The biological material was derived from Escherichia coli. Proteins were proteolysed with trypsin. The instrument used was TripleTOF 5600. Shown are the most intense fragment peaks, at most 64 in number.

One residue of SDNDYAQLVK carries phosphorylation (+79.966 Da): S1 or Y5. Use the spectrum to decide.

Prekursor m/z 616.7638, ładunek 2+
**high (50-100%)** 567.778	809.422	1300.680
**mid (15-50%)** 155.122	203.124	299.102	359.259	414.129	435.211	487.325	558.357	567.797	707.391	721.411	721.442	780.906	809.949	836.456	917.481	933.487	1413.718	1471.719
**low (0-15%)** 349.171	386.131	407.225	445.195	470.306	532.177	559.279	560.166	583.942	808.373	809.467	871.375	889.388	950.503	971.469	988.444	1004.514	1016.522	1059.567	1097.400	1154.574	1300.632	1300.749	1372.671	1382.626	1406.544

Modified at S1: S[Phospho]DNDYAQLVK. There is a fit between y6 at 721.411, y7 at 836.456 and y8 at 950.503 and S1, and none between y6 at 721.411, y7 at 836.456 and y8 at 950.503 and Y5.

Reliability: very high, 99%
Identified fragments: 299.10 b3-H3PO4; 359.26 y3; 414.13 b4-H3PO4; 470.31 y4-NH3; 487.33 y4; 558.36 y5; 567.78 precursor-H3PO4(2+); 721.41 y6; 836.46 y7; 950.50 y8; 988.44 b9-H3PO4